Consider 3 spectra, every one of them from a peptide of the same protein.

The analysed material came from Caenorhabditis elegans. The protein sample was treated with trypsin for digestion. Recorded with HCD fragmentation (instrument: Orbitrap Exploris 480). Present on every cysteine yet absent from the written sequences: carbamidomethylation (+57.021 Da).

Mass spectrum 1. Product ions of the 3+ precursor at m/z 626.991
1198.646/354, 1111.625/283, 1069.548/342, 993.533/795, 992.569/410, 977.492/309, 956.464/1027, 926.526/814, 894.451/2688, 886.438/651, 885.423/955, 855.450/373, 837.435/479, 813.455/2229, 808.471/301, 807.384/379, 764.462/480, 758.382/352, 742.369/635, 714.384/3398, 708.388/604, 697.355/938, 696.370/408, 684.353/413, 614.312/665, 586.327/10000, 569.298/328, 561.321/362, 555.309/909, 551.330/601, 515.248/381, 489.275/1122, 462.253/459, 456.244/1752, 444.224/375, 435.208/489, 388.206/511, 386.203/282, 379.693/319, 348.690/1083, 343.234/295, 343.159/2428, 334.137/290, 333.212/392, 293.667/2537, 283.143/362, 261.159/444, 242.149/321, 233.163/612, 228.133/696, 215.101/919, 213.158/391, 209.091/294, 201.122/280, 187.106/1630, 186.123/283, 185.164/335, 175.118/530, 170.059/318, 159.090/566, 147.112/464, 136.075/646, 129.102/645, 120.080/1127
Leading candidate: WKEVSQQVGEFVESVK
Confidence in the match: firm, 99%
Next best: none
Identified fragments:
mz,ion
120.080,F immonium
129.102,y(1)-H2O
147.112,y(1)
159.090,W immonium
333.212,y(3)
379.693,b(6)(2+)
435.208,b(7)-NH3(2+)
444.224,b(3)
462.253,y(4)
561.321,y(5)
708.388,y(6)
758.382,b(6)
837.435,y(7)
886.438,b(7)
894.451,y(8)
993.533,y(9)

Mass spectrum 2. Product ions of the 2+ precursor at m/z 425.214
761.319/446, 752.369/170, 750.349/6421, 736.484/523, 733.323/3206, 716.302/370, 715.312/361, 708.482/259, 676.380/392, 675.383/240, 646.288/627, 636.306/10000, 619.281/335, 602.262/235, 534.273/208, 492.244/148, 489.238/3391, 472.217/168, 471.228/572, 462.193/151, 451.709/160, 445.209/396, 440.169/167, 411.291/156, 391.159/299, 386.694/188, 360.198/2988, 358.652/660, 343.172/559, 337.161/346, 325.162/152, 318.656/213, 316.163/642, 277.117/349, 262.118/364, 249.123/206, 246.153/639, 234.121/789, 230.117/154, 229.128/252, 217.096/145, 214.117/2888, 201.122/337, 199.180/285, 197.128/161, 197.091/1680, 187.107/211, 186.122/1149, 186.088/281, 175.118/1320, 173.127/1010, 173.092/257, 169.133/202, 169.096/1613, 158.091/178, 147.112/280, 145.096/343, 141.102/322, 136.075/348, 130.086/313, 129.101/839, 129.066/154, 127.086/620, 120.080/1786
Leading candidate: VNFENAR
Confidence in the match: firm, 99%
Next best: none
Identified fragments:
mz,ion
120.080,F immonium
158.091,y(1)-NH3
175.118,y(1)
186.088,internal-NA
186.122,a(2)
197.091,b(2)-NH3
214.117,b(2)
229.128,y(2)-NH3
234.121,internal-NF-CO
246.153,y(2)
249.123,internal-FE-CO
262.118,internal-NF
277.117,internal-FE
318.656,y(5)(2+)
343.172,b(3)-H2O
360.198,y(3)
391.159,internal-NFE
462.193,internal-FENA
471.228,y(4)-H2O
472.217,b(4)-H2O
489.238,y(4)
619.281,y(5)-NH3
636.306,y(5)
733.323,y(6)-NH3
750.349,y(6)

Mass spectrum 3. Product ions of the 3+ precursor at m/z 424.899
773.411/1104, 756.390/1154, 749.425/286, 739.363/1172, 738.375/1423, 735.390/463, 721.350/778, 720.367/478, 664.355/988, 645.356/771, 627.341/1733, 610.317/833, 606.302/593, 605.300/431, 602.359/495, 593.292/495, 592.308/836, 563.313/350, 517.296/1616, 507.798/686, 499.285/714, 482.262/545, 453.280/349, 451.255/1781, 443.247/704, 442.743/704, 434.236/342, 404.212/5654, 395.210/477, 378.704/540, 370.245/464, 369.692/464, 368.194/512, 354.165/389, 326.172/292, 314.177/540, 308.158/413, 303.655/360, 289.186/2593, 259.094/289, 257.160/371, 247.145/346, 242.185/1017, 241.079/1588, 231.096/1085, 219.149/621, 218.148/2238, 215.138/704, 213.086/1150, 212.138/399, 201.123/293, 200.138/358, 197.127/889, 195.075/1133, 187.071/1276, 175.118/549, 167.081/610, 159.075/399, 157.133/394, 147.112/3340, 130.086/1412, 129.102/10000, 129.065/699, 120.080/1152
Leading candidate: EELKQQIDAAK
Confidence in the match: firm, 99%
Next best: none
Identified fragments:
mz,ion
129.102,y(1)-H2O
130.086,y(1)-NH3
147.112,y(1)
159.075,internal-DA-CO
187.071,internal-DA
200.138,y(2)-H2O
201.123,y(2)-NH3
218.148,y(2)
231.096,a(2)
241.079,b(2)-H2O
242.185,internal-LK
257.160,internal-KQ
259.094,b(2)
289.186,y(3)
314.177,y(6)-H2O(2+)
354.165,b(3)-H2O
369.692,b(6)-H2O(2+)
370.245,internal-LKQ
404.212,y(4)
442.743,y(8)-NH3(2+)
443.247,y(8)-NH3(2+) M+1
451.255,y(8)(2+)
482.262,b(4)-H2O
499.285,y(5)-H2O
507.798,y(9)(2+)
517.296,y(5)
563.313,y(10)-H2O(2+)
610.317,b(5)-H2O
627.341,y(6)-H2O
645.356,y(6)
738.375,b(6)-H2O
739.363,b(6)-NH3
756.390,b(6)
773.411,y(7)

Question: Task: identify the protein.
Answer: Lysosome-Related Organelle protein (lro-1, Q23179).

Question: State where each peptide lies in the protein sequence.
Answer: VNFENAR (45-51), WKEVSQQVGEFVESVK (105-120), EELKQQIDAAK (175-185).

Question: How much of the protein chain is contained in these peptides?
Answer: Coverage 8% (34/414 residues).